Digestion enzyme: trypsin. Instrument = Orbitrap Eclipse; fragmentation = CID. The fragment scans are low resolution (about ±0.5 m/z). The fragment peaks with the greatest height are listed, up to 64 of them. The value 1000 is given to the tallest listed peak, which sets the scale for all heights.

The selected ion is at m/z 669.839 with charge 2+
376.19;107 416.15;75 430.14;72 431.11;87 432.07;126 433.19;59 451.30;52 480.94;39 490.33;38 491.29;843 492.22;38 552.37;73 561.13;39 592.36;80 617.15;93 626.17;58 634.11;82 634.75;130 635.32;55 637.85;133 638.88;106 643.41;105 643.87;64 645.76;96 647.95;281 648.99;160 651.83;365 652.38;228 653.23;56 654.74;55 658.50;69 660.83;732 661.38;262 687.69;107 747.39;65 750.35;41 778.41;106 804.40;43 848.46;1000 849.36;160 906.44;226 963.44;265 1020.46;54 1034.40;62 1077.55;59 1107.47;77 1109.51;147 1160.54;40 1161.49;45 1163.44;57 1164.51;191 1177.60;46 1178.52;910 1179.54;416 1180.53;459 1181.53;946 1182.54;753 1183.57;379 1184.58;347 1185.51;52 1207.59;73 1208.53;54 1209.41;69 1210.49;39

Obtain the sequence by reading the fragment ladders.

The precursor at m/z 669.839, charge 2+, has a neutral mass of 1337.663 Da.

Series: b; read from: N-terminus; start: a proton (1.007):
b 491.29: +490.28 = perhaps W, or A + D, or E + G, or S + V, after taking off the terminal +304.21 (order unknown)
b 592.36: +101.07 = T
b 778.41: +186.05 = W
b 906.44: +128.03 = Q
b 1020.46: +114.02 = tentatively N, or G + G
b 1077.55: +57.09 = G
b 1164.51: +86.96 = S
Interval from the last b ion to the full peptide (MH+ less H2O): 156.15 = R

Together the steps give <gap 490.28>TWQ<gap 114.02>GSR, with each open stretch written as its mass.

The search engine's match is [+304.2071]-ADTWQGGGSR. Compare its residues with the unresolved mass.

490.28: [+304.2071]-AD, 490.271 by calculation
114.02: GG, 114.043 by calculation
Calculated mass 1337.665 Da; observed 1337.663 Da.

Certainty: very strong, 99%
Peak assignments:
ion	m/z
y4 or b1	376.19
b2	491.29
b2 iso1	492.22
b3	592.36
precursor-H2O++	660.83
y7	747.39
a4	750.35
b4	778.41
y8	848.46
y8 iso1	849.36
b5	906.44
y9 or b6	963.44
b7	1020.46
b8	1077.55
b9	1164.51